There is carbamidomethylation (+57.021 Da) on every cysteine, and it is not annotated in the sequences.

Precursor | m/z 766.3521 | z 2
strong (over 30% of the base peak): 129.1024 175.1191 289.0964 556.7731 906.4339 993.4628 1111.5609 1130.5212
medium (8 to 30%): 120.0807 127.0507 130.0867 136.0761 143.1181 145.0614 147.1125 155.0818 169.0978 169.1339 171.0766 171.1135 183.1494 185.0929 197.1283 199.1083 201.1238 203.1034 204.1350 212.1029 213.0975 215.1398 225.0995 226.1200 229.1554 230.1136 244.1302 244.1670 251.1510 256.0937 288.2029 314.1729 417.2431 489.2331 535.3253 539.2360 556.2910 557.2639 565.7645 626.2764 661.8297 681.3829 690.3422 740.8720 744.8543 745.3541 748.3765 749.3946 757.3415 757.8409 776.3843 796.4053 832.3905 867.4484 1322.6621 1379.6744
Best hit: (+43.01)-GGMIHSPNYDELR, 85%; or none of these, 15%
PTMs: carbamylation on the N-terminus
Calculated mass: 1530.6885 Da
Explained intensity: 38%
Cleavages seen: 7 of 12
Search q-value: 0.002
Precursor neutral mass: 1530.690 Da
Residues the ladder does not order: G1-M3, P7-D10
Assigned peaks:
- 906.4339: y7
- 993.4628: y8
- 1130.5212: y9
- 175.1191: y1
- 289.0964: b3
- 288.2029: y2
- 136.0761: imm Y
- 539.2360: b5
- 565.7645: y9²⁺
- 417.2431: y3
- 757.8409: p-NH3²⁺
- 757.3415: p-H2O²⁺
- 626.2764: b6

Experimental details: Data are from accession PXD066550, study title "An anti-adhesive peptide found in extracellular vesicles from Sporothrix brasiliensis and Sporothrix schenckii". The sample is from Sporothrix sp. Proteolysis was carried out with trypsin. Instrument: Orbitrap Exploris 480; fragmentation: HCD.